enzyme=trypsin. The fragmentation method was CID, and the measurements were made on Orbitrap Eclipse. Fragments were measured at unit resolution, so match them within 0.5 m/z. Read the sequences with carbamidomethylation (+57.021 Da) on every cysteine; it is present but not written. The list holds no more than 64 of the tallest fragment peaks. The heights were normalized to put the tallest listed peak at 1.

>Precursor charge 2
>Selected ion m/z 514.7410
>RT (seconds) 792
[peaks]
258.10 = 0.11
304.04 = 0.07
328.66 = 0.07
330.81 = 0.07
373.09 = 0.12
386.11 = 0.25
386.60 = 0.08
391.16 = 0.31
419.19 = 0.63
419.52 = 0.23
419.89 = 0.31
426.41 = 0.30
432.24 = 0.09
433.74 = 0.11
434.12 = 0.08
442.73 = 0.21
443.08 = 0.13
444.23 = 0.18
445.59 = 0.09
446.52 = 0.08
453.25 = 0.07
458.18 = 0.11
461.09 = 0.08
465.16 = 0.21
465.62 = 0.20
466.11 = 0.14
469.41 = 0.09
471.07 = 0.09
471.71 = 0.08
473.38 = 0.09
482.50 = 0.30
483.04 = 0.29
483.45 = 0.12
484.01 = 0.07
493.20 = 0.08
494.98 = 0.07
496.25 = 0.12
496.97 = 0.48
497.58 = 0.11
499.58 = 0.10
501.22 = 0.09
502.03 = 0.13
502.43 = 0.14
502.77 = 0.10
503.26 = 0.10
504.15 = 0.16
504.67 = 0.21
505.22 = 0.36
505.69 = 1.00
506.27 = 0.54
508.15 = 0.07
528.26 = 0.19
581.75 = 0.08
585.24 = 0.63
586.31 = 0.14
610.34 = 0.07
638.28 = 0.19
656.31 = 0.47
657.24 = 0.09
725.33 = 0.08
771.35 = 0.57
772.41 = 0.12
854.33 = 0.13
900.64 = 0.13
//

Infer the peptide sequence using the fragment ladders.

Precursor neutral mass is 1027.467 Da (m/z 514.7410, charge state 2+).

The y series is read from the C-terminus and starts from water plus a proton (19.018):
y2 304.04: +285.02 = a mass that would fit E + R, or V + W
y3 391.16: +87.12 = S
y4 528.26: +137.10 = H
y5 585.24: +56.98 = G
y6 656.31: +71.07 = A
y7 771.35: +115.04 = D
From the last y ion to the intact peptide (MH+): 257.12 = a mass that would fit A + W, or C(+57.02) + P, or E + K/Q, or R + T

Starting from a proton (1.007), the b series reads from the N-terminus:
b(n) 258.10: +257.09 = a mass that would fit A + W, or C(+57.02) + P, or E + K/Q, or R + T
b(n) 373.09: +114.99 = D
b(n) 444.23: +71.14 = A
b(n) 501.22: +56.99 = G
b(n) 638.28: +137.06 = H
b(n) 725.33: +87.05 = S
b(n) 854.33: +129.00 = E
What remains between the final b ion and the whole peptide (MH+, less water)? 156.13 = R

Sequence with mass gaps: [gap 257.09]DAGHSER.

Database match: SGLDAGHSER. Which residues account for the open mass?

257.09: SGL, 257.138 by calculation
Total: 1027.468 Da calculated, 1027.467 Da from the precursor.

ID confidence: very high, 99%
Assigned peaks:
258.10: b(3)
304.04: y(2)
328.66: y(6)^2+
373.09: b(4)
391.16: y(3)
442.73: y(8)^2+
444.23: b(5)
471.71: y(9)^2+
501.22: b(6)
505.69: p-H2O^2+
528.26: y(4)
585.24: y(5)
586.31: y(5) isotope
610.34: a(7)
638.28: b(7)
656.31: y(6)
657.24: y(6) isotope
725.33: b(8)
771.35: y(7)
772.41: y(7) isotope
854.33: b(9)